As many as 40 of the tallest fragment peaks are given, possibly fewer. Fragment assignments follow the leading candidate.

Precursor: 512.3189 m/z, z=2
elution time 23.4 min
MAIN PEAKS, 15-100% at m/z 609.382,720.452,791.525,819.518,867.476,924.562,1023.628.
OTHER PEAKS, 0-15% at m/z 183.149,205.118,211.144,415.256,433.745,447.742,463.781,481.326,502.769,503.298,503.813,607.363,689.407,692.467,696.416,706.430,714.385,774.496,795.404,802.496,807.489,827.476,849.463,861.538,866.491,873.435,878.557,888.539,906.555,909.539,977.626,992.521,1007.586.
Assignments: y2 = 205.118 | y4 = 415.256 | b4 = 481.326 | PRKQP internal = 607.363 | b5 = 609.382 | b6-NH3 = 689.407 | b6 = 706.430 | PRKQPI internal = 720.452 | a7 = 791.525 | b7-NH3 = 802.496 | b7 = 819.518 | a8 = 878.557 | b8-H2O = 888.539 | b8 = 906.555 | y8 = 924.562 | p = 1023.628
Sequences that fit:
1) VPRKQPISV | 99%
Chemical formula: C46H82N14O12 | Mass error: -0.4 ppm | Cleavages seen: 6 of 8 | Source protein: Tudor and KH domain-containing protein (TDRKH, Q9Y2W6) | Taxon: Homo sapiens | Precursor neutral mass: 1022.623 Da | Order not shown by the fragments: P2-K4

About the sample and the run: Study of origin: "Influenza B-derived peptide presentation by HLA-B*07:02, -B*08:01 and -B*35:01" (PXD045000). Source organism: Homo sapiens. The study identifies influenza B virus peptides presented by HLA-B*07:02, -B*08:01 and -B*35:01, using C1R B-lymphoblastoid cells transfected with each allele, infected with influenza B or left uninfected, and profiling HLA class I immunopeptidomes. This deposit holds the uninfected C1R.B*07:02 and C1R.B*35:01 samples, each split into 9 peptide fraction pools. Sample details: strain: C1R.B*07:02; material: B-lymphoblastoid cells; genotype: transfected with HLA-B*07:02; treatment: uninfected; extract: HLA class I peptides immunopurified with W6/32 antibody; fraction: pool 1. The peptides were measured without protease digestion. Instrument: Q Exactive.